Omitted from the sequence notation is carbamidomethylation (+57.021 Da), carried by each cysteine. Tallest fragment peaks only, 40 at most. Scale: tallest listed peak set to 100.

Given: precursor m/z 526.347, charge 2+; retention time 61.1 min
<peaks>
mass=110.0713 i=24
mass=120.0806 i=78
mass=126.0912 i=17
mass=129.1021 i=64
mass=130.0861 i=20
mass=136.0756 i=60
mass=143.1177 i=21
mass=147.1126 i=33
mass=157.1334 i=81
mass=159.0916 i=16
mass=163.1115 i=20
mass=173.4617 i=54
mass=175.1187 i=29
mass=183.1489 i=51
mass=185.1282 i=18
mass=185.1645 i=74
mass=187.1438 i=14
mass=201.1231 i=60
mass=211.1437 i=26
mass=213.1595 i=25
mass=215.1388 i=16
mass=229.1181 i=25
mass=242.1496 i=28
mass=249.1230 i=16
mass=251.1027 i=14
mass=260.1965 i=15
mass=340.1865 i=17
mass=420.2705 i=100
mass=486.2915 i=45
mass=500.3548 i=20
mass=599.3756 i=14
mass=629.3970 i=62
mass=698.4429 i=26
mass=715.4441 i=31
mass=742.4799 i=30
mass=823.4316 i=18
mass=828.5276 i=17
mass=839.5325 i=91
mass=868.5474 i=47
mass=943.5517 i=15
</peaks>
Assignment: IVPLEVIIR, probability 99%
Modifications: none; Matched intensity: 31%; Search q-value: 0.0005; Precursor neutral mass: 1050.679 Da; Residues whose order the peaks leave open: I1-V2, V6-I8
Ions assigned: y(1) 175.1187, a(2) 185.1645, b(2) 213.1595, PLE internal 340.1865, y(7)²⁺ 420.2705, y(4) 500.3548, y(5) 629.3970, y(6) 742.4799, y(7) 839.5325

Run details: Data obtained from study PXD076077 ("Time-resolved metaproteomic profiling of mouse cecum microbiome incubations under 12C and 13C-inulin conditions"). The protease here was trypsin. Acquired on Orbitrap Fusion with HCD.